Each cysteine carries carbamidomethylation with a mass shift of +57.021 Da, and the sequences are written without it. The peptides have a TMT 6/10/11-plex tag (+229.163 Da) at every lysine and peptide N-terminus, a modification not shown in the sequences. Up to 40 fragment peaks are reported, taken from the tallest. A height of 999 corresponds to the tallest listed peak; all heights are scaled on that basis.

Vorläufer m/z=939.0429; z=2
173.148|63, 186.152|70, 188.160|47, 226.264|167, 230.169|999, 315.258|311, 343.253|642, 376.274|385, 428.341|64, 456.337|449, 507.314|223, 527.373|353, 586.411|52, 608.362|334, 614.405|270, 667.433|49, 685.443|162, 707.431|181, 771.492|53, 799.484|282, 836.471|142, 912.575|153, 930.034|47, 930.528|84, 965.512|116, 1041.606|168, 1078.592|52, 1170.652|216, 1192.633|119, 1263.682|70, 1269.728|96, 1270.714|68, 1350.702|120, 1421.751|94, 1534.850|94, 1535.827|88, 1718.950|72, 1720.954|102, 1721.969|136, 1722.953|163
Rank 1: LLASANLEEVTMK
P(correct): 0.99
Close rivals: none close
PTMs: only the fixed ones; Chemical formula: C77[13C]8H147N17[15N]2O25S; Theoretical neutral mass: 1876.0745 Da; Precursor mass error: -1.7 ppm; Cleavages seen: 12 of 12; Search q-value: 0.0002; Protein: Protein DEK (DEK, P35659); Organism: Homo sapiens; Order taken from the database: none
Labelled peaks:
* 230.169 = cleaved tag
* 315.258 = a_1+
* 343.253 = b_1+
* 376.274 = y_1+
* 428.341 = a_2+
* 456.337 = b_2+
* 507.314 = y_2+
* 527.373 = b_3+
* 586.411 = a_4+
* 608.362 = y_3+
* 614.405 = b_4+
* 667.433 = b_5-H2O+
* 685.443 = b_5+
* 707.431 = y_4+
* 771.492 = a_6+
* 799.484 = b_6+
* 836.471 = y_5+
* 912.575 = b_7+
* 930.034 = precursor-H2O++
* 930.528 = precursor-NH3++
* 965.512 = y_6+
* 1041.606 = b_8+
* 1078.592 = y_7+
* 1170.652 = b_9+
* 1192.633 = y_8+
* 1263.682 = y_9+
* 1269.728 = b_10+
* 1350.702 = y_10+
* 1421.751 = y_11+

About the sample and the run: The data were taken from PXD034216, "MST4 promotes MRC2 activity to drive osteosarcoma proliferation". Species sampled: Homo sapiens. The sample: strain: SaOS-2; material: osteosarcoma cells; tmt mix: MST4 overexpression and empty vector control, three replicates each. Digested with trypsin. MS/MS on Orbitrap Fusion, fragmentation by HCD.